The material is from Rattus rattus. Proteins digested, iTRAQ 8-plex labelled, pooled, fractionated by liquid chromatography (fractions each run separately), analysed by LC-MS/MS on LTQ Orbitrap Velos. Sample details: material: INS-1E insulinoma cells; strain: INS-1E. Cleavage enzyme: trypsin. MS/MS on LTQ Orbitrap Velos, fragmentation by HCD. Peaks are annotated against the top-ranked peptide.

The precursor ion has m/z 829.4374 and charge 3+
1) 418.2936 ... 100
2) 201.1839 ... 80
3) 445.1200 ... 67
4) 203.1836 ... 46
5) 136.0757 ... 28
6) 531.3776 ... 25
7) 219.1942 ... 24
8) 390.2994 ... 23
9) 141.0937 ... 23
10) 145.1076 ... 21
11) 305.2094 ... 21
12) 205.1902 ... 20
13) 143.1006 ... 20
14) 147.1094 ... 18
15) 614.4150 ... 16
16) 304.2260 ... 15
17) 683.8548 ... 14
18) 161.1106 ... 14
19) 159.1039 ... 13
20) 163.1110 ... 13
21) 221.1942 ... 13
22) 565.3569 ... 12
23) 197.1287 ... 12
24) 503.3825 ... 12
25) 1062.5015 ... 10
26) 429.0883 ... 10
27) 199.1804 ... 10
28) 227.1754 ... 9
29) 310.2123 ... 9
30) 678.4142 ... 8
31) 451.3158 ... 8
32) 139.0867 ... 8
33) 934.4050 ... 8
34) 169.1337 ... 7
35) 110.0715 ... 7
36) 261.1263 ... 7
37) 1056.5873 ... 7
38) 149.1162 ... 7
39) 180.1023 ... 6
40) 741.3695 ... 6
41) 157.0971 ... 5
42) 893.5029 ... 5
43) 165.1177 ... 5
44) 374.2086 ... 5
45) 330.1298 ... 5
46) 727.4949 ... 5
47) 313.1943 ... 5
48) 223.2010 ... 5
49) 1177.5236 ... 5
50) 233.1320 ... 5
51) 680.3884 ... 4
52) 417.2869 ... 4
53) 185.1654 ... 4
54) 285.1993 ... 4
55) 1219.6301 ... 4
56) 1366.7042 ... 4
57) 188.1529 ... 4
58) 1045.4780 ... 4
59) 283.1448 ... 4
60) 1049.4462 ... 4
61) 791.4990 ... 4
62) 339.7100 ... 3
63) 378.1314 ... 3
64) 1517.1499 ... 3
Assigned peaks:
y1 451.3158
y3 565.3569
y4 680.3884
y6 893.5029
y7 1056.5873
y8 1219.6301
y9 1366.7042
y9++ 683.8548
y10++ 741.3695
b1 418.2936
b2 531.3776
b3 678.4142
b4 791.4990
b3-CH4SO 614.4150
b4-CH4SO 727.4949
a1 390.2994
a2 503.3825
internal-VDD 330.1298
internal-IM(+15.99)L 374.2086
internal-DDF 378.1314
imm Y 136.0757
whole tag 305.2094
Proposed peptide: (+304.21)-LIM(+15.99)LVDDFYYGRDGGK(+304.21) [0.90]
Mods: an iTRAQ 8-plex tag on the N-terminus, oxidation on M3 and an iTRAQ 8-plex tag on K16; Monoisotopic mass: 2485.3137 Da; Share of listed intensity explained: 36%; Backbone bonds with an ion: 12 of 15; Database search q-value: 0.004; Protein: Pogo transposable element derived with ZNF domain (Pogz, A0ABK0LDR4); Protein positions: 548-563; Observed mass: 2485.290 Da